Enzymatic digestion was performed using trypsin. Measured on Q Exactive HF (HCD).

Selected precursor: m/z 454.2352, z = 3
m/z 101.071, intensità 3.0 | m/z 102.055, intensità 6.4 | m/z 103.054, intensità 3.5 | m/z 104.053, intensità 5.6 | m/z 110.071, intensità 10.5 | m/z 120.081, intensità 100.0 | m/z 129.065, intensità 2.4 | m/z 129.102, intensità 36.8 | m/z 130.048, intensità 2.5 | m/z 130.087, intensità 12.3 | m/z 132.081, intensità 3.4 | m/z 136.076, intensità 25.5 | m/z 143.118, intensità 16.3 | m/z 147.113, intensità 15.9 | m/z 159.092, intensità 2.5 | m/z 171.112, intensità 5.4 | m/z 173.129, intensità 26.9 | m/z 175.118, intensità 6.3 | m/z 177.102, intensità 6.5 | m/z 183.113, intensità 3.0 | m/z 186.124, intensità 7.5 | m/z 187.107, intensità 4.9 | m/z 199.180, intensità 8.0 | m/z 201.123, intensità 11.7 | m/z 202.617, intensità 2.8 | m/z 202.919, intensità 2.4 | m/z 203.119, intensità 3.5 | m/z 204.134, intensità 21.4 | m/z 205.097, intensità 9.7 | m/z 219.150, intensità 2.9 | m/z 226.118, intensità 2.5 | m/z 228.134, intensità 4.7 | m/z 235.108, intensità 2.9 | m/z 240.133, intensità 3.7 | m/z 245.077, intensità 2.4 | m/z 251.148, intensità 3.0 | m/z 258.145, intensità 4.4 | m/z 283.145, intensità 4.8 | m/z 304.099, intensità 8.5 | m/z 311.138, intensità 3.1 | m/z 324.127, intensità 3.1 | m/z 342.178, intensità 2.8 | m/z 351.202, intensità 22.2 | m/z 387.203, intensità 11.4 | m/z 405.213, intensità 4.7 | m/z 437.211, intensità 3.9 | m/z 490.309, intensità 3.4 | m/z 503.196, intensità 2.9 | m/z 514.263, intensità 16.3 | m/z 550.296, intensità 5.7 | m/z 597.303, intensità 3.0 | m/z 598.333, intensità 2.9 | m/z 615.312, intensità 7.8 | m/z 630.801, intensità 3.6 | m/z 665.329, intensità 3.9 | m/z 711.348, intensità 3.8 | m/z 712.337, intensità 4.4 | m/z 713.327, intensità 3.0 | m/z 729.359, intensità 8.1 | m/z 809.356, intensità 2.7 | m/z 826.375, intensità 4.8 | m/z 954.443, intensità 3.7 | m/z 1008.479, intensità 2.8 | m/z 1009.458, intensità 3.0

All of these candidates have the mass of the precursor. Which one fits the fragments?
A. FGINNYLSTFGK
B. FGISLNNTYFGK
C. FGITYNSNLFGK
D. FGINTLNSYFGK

Choice B (FGISLNNTYFGK).

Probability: 0.99
Assigned peaks: y1 147.113 | y2 204.134 | y3 351.202 | y4 514.263 | y5 615.312 | y6 729.359 | b2 205.097 | b4 405.213 | y1-H2O 129.102 | y1-NH3 130.087 | y2-H2O 186.124 | y2-NH3 187.107 | y5-H2O 597.303 | y6-H2O 711.348 | y6-NH3 712.337 | y7-NH3 826.375 | b4-H2O 387.203 | a2 177.102 | int(GI-CO) 143.118 | int(GI) 171.112 | int(IS-CO) 173.129 | int(IS-H2O) 183.113 | int(IS) 201.123 | int(LN) 228.134 | int(GIS-H2O) 240.133 | int(GIS) 258.145 | int(YF-CO) 283.145 | int(YF) 311.138 | int(LNN) 342.178 | F immonium 120.081 | Y immonium 136.076